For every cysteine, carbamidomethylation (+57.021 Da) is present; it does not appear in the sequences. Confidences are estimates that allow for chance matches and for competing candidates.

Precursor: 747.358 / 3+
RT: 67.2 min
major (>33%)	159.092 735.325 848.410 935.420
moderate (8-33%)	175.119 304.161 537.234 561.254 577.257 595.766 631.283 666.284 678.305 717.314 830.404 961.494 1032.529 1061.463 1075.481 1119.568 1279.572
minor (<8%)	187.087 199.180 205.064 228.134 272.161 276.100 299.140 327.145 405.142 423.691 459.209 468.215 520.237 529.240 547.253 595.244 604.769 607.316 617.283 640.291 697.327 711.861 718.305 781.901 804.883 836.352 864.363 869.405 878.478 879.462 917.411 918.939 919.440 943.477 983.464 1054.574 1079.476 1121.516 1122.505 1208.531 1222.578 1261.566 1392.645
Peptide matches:
1. VGGHEDAPTAWSAIIGTGTDER (prob. 99%)
Theoretical neutral mass: 2239.0505 Da
Explained intensity: 77%
Bond coverage: 13 of 21
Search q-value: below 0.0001
From protein: Serpin domain-containing protein (A0A7M7H4H3)
Protein positions: 431-452
Species: Nasonia vitripennis
Observed mass: 2239.052 Da
Order not shown by the fragments: V1-D6, P8-A10, T19-D20
Matched peaks: 175.119 is y1; 304.161 is y2; 520.237 is y4; 577.257 is y5; 678.305 is y6; 735.325 is y7; 848.410 is y8; 961.494 is y9; 1032.529 is y10; 1119.568 is y11; 595.244 is b6; 666.284 is b7; 935.420 is b10; 468.215 is b10^2+; 561.254 is b11^2+; 1208.531 is b12; 604.769 is b12^2+; 1279.572 is b13; 640.291 is b13^2+; 1392.645 is b14; 717.314 is y7-H2O; 718.305 is y7-NH3; 830.404 is y8-H2O; 943.477 is y9-H2O; 423.691 is b9-H2O^2+; 917.411 is b10-H2O; 459.209 is b10-H2O^2+; 595.766 is b12-H2O^2+; 1261.566 is b13-H2O; 631.283 is b13-H2O^2+; 272.161 is int(SAI); 159.092 is W immonium

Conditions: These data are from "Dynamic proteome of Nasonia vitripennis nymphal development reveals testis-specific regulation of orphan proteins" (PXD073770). The sample under study is from Nasonia vitripennis. Protein digestion was performed with trypsin. Instrument | Q Exactive HF.